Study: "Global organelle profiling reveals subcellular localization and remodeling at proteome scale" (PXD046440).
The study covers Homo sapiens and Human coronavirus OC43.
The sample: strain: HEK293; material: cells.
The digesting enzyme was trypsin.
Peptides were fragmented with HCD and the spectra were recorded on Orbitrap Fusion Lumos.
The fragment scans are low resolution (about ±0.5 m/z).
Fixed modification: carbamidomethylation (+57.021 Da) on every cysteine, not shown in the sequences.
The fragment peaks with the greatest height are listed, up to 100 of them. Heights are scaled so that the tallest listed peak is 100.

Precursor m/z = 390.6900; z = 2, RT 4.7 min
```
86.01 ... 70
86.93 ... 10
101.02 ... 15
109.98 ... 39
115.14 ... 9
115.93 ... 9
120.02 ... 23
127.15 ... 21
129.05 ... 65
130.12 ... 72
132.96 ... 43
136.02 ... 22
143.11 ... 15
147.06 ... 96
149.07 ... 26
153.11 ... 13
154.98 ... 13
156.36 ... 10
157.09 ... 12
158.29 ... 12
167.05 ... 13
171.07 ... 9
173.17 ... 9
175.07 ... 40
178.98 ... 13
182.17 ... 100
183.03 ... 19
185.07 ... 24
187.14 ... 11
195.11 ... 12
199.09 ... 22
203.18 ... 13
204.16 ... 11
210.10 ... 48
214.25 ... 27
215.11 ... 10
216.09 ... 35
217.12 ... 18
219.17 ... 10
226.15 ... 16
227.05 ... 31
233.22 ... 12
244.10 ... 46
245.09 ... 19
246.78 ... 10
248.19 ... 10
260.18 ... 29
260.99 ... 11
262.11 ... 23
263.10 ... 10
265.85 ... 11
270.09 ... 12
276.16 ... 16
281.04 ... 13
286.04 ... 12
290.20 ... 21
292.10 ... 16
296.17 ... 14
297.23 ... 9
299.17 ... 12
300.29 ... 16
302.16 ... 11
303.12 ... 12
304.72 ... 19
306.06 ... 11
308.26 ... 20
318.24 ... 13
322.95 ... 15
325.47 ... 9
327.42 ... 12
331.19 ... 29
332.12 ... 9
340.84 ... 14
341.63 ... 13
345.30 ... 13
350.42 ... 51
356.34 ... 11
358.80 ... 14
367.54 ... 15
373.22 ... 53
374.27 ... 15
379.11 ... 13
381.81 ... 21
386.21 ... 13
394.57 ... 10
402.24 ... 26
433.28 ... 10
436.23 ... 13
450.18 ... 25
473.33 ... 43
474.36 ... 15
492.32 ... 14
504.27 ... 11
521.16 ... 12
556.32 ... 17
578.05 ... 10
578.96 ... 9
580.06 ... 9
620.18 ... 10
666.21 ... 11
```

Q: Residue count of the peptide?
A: Peptide length = 7 residues.

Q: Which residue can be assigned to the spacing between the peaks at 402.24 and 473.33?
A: The step is 71.09; alanine (A) has residue mass 71.04 and matches it.

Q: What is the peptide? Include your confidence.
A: CM[Oxidation]AAALK [99%]

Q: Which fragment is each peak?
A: 147.06 (y(1)), 260.18 (y(2)), 331.19 (y(3)), 402.24 (y(4)), 473.33 (y(5)), 379.11 (b(3)), 450.18 (b(4)), 521.16 (b(5)), 129.05 (y(1)-H2O), 132.96 (a(1)), 381.81 (prec-H2O++), 86.01 (imm(L/I)), 474.36 (y(5) iso1)